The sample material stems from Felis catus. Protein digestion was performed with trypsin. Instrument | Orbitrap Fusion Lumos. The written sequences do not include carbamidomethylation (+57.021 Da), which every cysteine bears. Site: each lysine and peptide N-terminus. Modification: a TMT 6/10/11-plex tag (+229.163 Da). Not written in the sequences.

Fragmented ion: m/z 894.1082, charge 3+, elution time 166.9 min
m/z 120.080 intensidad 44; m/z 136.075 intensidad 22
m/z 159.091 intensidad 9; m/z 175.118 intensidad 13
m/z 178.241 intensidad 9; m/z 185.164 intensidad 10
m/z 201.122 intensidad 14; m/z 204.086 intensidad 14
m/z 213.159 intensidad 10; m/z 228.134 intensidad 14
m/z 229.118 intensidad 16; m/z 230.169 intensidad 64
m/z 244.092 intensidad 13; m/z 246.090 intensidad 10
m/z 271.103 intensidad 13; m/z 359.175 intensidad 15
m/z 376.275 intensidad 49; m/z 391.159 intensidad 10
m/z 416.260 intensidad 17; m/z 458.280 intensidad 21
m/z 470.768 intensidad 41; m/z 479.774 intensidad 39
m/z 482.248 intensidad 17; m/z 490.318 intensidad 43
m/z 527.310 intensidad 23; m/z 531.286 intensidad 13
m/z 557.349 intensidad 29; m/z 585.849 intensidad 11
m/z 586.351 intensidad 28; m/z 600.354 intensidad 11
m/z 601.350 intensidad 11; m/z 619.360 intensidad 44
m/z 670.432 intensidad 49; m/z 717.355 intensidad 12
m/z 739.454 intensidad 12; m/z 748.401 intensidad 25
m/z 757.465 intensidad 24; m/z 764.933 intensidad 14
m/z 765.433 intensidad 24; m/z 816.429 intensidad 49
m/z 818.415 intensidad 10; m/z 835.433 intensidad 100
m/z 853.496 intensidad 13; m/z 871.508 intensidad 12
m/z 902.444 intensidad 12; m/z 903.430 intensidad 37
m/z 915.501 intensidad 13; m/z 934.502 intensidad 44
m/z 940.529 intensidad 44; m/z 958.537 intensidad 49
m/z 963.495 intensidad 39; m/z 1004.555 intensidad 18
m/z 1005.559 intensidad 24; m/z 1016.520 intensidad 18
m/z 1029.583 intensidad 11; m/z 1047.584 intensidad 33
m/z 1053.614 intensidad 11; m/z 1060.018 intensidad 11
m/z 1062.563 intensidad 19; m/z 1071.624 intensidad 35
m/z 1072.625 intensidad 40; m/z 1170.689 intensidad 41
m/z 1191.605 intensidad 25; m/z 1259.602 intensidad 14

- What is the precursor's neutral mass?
  2679.303 Da; that is (m/z − 1.00728) times 3.

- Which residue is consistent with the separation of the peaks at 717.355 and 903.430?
  The match is tryptophan (W): gap 186.075, residue mass 186.079.

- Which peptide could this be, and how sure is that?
  ELQSEFVEVMNEIWAN[+0.9840]DQIR
Confidence: good

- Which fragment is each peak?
  175.12 [y1] | 416.26 [y3] | 531.29 [y4] | 717.36 [y6] | 359.18 [y6++] | 903.43 [y7] | 1016.52 [y8] | 1259.60 [y10] | 600.35 [b3] | 816.43 [b5] | 963.50 [b6] | 1062.56 [b7] | 1191.61 [b8] | 120.08 [immonium F] | 159.09 [immonium W] | 230.17 [intact tag]